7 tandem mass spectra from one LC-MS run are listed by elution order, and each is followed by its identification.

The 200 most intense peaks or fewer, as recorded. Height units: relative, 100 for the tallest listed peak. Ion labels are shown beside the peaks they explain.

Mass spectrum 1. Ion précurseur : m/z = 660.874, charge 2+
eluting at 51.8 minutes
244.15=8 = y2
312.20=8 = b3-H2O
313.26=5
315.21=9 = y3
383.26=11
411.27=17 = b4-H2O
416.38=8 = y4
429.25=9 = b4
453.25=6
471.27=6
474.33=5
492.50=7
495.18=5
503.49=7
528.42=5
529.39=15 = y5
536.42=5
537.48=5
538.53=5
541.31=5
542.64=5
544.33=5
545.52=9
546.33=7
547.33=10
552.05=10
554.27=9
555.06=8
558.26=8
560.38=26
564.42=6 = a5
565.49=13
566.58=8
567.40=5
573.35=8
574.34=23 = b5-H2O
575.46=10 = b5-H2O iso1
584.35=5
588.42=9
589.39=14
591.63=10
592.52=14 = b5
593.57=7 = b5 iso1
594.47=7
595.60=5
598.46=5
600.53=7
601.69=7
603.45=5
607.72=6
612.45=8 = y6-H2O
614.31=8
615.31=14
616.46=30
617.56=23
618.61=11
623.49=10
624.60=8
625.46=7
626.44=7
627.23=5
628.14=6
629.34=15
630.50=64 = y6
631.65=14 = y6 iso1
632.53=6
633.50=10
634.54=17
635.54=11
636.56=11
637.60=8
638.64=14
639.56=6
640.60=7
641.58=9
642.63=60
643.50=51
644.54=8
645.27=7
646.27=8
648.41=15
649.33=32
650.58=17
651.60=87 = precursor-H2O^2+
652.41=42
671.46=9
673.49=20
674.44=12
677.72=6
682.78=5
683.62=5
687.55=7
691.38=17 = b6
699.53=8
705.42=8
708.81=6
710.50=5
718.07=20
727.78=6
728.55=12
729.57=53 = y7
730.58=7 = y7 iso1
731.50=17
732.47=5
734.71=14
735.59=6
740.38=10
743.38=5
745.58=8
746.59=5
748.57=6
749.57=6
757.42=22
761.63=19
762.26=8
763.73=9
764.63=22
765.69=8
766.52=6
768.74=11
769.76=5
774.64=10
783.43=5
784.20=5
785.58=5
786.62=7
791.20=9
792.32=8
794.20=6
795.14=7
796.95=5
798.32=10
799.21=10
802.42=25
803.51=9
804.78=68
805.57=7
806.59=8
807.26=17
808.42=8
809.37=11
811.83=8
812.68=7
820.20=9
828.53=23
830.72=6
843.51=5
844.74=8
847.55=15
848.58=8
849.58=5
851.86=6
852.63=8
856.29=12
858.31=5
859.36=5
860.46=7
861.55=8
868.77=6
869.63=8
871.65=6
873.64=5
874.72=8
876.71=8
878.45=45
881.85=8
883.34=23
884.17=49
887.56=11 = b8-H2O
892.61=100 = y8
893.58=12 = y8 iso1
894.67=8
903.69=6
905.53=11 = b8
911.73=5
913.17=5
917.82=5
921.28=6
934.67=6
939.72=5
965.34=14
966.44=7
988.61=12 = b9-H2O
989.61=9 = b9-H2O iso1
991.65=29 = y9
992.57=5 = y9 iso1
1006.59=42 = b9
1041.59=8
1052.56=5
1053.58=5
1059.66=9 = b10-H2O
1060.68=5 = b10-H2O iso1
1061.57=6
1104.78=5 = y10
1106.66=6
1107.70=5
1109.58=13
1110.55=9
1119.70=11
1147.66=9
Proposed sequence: ESLVYVTLTAPK
Match probability: 0.99
Modified residues: none
Matched intensity: 26%

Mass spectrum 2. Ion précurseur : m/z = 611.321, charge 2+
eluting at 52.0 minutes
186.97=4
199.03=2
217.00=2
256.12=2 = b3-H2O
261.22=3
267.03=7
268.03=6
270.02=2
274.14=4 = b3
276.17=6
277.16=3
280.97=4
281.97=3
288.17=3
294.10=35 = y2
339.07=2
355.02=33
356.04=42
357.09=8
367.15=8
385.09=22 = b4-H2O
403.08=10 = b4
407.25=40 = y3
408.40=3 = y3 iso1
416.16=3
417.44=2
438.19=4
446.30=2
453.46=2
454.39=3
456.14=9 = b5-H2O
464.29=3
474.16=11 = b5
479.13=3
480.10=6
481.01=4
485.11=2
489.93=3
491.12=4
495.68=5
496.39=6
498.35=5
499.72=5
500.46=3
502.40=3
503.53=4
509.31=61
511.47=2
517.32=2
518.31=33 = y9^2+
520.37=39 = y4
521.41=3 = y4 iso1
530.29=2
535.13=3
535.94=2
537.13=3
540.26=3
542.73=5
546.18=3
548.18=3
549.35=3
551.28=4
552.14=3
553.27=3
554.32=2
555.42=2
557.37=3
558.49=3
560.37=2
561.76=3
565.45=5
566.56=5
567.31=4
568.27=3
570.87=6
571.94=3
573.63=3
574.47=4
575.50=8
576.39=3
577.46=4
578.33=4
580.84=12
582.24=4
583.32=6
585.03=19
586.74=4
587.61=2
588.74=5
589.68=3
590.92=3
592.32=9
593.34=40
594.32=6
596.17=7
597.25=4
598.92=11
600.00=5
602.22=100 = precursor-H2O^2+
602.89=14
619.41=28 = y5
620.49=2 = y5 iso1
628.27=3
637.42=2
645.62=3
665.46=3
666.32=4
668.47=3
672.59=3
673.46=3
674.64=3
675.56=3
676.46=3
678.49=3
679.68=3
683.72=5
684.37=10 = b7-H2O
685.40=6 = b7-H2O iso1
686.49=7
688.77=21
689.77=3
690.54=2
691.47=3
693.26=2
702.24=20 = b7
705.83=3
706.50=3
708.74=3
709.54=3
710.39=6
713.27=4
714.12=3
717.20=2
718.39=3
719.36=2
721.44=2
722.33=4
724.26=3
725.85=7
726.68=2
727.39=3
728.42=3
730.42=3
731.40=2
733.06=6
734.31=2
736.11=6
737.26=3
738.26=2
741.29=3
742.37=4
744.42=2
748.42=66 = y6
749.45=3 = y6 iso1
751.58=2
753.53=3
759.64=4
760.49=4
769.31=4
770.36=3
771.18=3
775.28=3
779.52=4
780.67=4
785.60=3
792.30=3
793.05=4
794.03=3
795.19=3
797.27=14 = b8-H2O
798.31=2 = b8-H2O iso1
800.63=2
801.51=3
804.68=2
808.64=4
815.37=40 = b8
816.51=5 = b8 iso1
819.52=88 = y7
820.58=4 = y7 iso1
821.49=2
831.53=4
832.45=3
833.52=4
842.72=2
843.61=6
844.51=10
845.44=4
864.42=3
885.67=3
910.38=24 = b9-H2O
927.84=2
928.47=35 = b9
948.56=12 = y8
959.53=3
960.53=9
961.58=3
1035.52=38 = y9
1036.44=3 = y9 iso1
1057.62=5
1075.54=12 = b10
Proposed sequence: ADSEAEVLIFK
Match probability: 0.99
Modified residues: none
Matched intensity: 47%

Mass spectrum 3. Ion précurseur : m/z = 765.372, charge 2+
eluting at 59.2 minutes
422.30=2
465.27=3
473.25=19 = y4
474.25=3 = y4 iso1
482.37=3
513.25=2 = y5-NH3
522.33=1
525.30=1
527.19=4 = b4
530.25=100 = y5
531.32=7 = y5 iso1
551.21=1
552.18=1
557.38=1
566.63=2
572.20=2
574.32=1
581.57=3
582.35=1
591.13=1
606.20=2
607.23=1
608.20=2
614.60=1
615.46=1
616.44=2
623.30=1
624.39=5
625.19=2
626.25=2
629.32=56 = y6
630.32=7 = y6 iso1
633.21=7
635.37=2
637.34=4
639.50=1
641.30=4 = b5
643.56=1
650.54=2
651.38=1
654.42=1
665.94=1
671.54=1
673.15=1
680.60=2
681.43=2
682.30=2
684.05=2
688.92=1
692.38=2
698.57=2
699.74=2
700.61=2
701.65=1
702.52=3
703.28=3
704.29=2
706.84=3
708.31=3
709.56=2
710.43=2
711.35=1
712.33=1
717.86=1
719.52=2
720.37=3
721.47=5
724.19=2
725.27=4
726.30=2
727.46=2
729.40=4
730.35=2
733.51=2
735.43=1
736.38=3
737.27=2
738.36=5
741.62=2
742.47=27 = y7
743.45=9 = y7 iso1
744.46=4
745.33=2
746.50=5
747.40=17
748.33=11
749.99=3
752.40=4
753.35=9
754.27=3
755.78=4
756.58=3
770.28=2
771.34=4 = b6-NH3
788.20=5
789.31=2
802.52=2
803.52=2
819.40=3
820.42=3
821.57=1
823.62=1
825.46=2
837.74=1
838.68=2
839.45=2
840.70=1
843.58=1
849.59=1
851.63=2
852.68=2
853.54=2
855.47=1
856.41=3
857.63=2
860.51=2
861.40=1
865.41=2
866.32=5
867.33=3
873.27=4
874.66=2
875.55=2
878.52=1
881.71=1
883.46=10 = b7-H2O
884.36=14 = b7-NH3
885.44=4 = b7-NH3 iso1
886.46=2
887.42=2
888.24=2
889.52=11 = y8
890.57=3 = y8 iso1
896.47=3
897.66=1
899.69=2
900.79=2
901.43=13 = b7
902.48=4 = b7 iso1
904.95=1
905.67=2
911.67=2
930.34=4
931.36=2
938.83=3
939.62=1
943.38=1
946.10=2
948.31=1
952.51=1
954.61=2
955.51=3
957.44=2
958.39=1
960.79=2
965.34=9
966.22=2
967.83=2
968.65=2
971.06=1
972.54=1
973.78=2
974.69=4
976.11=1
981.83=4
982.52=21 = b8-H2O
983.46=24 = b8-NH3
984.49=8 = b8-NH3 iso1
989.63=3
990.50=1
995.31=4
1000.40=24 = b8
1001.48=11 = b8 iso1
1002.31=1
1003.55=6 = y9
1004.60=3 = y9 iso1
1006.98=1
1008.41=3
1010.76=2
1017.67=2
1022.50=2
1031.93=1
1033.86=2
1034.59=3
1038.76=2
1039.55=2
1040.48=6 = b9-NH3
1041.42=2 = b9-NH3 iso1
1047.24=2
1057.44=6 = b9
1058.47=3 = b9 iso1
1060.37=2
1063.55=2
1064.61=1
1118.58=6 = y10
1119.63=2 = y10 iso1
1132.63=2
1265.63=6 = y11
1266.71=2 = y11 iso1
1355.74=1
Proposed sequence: YTFDNFIVGPSNR
Match probability: 0.99
Modified residues: none
Matched intensity: 52%

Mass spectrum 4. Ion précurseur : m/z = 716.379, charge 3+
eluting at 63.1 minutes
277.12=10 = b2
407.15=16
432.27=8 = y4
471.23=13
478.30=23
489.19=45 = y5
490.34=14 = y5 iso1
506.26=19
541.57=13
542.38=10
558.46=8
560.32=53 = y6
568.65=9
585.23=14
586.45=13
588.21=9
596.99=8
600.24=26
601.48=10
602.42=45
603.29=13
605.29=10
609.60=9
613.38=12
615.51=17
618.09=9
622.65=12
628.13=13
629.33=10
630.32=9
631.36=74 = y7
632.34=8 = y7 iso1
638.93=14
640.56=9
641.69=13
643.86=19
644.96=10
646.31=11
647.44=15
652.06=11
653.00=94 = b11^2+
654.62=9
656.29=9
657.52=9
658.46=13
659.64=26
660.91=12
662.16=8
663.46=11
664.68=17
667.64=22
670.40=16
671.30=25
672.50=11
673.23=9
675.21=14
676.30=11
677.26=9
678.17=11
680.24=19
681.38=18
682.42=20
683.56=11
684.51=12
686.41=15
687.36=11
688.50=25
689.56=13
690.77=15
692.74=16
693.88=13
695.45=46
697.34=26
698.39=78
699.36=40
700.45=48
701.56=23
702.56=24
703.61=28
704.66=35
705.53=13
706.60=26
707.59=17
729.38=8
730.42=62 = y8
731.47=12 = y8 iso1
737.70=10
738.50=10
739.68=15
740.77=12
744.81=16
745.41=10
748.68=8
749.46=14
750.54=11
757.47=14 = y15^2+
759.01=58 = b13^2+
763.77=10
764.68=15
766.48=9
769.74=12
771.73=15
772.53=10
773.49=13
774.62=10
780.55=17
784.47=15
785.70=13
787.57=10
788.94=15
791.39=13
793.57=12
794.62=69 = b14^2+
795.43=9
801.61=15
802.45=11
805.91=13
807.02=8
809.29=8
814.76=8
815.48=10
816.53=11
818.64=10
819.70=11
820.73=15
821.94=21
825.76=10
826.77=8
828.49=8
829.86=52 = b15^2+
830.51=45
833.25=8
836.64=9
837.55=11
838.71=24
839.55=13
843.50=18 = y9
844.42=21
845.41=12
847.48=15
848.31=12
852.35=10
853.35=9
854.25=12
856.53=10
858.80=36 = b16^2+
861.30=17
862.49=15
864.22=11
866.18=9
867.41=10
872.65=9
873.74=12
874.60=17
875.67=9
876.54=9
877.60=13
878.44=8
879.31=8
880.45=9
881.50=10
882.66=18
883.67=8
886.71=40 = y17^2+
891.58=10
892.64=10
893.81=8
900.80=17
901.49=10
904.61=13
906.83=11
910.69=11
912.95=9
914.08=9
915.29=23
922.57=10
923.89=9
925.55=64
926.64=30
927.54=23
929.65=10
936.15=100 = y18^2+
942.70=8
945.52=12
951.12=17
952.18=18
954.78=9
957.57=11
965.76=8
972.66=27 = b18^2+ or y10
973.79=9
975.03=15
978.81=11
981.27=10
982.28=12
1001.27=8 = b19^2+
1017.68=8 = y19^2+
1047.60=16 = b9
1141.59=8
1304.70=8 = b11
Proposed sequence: LYVEEDKGIQEIVAAGIDGK
Match probability: 0.99
Modified residues: none
Matched intensity: 24%

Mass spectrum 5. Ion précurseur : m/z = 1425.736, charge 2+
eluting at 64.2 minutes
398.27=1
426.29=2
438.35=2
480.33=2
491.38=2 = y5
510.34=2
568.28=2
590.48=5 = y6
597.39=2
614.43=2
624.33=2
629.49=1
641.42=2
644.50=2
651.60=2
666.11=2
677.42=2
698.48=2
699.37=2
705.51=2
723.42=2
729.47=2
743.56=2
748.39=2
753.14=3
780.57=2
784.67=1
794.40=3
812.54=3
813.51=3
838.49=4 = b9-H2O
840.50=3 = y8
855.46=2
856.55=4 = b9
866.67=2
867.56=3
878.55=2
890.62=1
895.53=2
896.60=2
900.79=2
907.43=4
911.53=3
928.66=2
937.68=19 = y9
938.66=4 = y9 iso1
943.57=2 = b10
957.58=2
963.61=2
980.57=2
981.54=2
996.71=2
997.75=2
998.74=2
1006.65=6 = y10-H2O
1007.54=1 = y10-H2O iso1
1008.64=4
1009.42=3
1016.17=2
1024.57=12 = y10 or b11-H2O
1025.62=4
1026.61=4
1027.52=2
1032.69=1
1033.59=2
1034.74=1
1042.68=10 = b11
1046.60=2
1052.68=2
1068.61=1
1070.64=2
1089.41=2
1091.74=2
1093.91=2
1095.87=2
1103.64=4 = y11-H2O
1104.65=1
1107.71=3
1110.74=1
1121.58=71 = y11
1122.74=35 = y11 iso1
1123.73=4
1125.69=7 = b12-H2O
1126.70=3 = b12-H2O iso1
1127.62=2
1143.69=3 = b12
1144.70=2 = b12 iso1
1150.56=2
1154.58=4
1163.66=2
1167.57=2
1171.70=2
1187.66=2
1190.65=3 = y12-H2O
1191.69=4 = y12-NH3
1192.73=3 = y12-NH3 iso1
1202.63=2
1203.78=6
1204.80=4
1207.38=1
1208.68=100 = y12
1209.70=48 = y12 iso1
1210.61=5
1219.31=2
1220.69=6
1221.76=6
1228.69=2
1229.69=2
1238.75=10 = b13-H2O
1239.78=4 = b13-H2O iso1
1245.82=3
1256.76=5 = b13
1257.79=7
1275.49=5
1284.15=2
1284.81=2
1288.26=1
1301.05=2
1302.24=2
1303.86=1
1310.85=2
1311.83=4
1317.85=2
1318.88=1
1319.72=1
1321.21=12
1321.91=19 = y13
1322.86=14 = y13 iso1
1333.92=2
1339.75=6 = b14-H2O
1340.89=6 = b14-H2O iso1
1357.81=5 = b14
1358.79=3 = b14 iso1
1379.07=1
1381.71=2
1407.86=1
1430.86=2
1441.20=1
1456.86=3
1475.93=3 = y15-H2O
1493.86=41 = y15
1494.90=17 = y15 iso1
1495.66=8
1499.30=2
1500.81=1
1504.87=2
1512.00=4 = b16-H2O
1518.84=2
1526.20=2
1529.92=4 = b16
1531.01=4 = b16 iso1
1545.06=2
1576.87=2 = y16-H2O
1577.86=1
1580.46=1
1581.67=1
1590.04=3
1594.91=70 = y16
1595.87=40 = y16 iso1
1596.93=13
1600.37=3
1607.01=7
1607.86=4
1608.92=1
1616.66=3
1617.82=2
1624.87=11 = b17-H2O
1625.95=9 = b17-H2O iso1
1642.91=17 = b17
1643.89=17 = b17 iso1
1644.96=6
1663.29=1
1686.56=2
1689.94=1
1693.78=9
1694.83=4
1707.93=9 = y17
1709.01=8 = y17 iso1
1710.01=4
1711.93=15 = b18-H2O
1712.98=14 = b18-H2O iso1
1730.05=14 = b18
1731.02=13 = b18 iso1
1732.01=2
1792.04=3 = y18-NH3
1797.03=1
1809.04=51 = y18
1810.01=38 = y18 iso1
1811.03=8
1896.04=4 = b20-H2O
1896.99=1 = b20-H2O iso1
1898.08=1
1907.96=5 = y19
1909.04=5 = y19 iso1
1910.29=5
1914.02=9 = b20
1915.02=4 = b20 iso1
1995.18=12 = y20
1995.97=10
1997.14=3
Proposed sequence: LVALEDGGTSVTITGDISPSPSYVSLGSK
Match probability: 0.99
Modified residues: none
Matched intensity: 70%

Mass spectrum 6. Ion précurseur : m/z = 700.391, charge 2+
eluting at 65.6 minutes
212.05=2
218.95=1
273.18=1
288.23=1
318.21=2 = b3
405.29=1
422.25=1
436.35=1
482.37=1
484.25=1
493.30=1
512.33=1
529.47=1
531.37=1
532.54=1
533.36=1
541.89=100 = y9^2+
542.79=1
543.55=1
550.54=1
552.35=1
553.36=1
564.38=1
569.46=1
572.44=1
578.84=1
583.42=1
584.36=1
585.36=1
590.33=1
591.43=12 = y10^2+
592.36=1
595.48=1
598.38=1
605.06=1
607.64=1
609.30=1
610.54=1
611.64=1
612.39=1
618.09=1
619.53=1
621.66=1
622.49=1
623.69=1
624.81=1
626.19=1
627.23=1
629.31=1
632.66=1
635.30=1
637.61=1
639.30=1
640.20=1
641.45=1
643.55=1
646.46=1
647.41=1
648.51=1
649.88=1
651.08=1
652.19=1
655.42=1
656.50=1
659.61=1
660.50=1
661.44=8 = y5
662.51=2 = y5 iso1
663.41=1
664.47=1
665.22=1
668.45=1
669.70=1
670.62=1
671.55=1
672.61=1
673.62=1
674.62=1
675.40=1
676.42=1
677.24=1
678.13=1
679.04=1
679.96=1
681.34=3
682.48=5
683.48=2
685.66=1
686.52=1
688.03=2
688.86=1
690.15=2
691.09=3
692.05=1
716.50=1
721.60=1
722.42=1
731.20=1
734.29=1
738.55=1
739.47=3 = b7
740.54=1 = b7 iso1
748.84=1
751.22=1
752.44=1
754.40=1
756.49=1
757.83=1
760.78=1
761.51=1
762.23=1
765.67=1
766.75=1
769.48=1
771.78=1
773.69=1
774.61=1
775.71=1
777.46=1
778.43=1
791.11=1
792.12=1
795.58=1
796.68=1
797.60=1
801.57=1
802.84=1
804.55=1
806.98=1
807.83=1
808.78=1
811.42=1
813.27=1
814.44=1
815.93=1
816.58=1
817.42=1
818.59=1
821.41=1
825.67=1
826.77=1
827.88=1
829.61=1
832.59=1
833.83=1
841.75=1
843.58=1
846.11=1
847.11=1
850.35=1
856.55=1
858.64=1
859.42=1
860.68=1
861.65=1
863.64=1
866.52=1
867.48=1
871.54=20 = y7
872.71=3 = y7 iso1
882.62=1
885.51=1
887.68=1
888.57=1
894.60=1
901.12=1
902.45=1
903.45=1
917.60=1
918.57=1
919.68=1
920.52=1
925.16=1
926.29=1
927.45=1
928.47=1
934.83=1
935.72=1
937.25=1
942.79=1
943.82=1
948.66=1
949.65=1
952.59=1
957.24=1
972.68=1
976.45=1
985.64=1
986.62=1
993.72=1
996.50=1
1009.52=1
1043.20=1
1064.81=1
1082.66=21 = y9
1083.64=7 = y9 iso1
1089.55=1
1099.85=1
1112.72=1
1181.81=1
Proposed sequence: AFVPNPLPFEIR
Match probability: 0.90
Modified residues: none
Matched intensity: 58%

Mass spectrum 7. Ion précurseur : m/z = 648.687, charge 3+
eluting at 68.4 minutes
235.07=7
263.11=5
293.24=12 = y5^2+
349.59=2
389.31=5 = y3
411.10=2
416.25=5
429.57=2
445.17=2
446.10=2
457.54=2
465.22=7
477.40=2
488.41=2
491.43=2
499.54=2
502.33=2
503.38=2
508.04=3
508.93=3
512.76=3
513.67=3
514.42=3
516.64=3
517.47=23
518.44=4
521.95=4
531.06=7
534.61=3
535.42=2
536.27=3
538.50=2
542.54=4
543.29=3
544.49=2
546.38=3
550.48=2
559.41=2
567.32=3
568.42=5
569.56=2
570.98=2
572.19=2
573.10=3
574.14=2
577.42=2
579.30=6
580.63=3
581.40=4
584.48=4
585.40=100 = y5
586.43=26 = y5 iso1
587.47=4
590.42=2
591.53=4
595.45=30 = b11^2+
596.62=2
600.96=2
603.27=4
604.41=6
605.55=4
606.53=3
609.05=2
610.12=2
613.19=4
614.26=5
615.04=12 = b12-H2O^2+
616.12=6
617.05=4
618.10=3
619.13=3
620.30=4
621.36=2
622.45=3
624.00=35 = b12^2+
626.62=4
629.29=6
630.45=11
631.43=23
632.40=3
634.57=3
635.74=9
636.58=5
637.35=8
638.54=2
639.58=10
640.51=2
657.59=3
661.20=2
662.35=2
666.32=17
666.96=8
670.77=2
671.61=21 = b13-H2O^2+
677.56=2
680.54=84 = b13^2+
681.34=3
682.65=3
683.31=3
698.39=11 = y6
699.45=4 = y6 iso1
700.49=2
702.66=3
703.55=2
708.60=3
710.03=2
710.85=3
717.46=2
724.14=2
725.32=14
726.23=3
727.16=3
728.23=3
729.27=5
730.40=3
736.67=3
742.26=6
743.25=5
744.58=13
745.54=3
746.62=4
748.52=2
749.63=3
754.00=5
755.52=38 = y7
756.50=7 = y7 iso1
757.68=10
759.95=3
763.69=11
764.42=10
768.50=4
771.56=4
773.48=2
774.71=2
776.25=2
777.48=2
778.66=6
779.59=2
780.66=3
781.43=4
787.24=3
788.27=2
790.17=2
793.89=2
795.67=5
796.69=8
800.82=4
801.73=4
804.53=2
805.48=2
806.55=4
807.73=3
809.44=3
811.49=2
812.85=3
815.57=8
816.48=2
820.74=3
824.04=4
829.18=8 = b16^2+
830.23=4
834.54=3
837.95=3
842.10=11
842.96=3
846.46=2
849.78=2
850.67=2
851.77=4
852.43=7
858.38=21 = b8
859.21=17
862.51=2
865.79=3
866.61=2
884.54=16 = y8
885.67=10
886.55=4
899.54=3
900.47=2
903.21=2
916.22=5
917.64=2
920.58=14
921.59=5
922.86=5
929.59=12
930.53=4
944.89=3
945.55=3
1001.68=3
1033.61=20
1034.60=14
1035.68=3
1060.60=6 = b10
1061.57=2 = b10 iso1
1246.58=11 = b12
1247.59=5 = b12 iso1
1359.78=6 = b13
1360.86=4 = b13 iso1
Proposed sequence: SDIKATLEAMEGLPVTIR
Match probability: 0.99
Modified residues: none
Matched intensity: 38%

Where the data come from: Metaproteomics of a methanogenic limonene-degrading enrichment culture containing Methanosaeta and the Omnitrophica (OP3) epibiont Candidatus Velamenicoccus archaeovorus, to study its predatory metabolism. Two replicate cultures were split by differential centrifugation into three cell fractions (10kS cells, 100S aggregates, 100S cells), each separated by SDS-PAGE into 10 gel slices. Experimental condition: run type: fraction series; organism: Methanosaeta and Candidatus Velamenicoccus archaeovorus (enrichment culture); material: cells; medium: methanogenic medium with limonene as carbon source; extract: 10 000 S pellet (10kS cells); fraction: gel slice 02. Protease for the digest: trypsin. Tandem mass spectra were obtained on LTQ Orbitrap Velos by means of CID fragmentation. Low-resolution MS/MS; allow 0.5 m/z on fragment masses.